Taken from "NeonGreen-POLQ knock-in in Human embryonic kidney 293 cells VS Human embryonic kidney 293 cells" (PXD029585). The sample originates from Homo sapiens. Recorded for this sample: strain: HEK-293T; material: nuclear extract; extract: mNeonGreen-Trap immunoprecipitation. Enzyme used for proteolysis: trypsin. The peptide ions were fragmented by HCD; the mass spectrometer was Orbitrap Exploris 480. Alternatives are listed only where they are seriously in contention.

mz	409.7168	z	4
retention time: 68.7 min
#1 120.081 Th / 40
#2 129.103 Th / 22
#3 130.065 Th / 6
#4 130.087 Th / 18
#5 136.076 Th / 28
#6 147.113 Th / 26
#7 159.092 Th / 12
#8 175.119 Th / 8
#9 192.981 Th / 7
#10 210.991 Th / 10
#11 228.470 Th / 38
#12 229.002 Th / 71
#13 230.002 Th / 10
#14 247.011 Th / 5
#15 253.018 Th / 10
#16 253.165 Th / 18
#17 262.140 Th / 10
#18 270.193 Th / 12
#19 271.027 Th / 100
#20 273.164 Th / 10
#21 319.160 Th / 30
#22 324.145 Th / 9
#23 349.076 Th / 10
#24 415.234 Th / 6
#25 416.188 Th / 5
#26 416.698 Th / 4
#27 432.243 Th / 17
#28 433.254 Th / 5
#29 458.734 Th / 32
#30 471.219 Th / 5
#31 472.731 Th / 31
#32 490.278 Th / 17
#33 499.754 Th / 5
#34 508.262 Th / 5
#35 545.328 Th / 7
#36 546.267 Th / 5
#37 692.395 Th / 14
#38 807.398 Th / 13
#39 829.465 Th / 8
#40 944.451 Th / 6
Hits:
* LRYGMWHFLLGDK: 0.99
PTMs: none
Chemical formula: C78H114N20O17S
Calculated monoisotopic mass: 1634.8392 Da
Explained intensity: 54%
Cleavages seen: 11 of 12
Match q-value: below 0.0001
Species: Homo sapiens
Precursor neutral mass: 1634.838 Da
Fragment annotation:
F immonium	120.081
y1-H2O	129.103
y1-NH3	130.087
Y immonium	136.076
y1	147.113
W immonium	159.092
b2-NH3	253.165
y2	262.140
b2	270.193
y5++	273.164
y3	319.160
int(WH)	324.145
y7++	415.234
y4	432.243
b3	433.254
b7++	472.731
b4	490.278
y8-NH3++	499.754
y8++	508.262
y5	545.328
b8++	546.267
y6	692.395
b6	807.398
y7	829.465
b7	944.451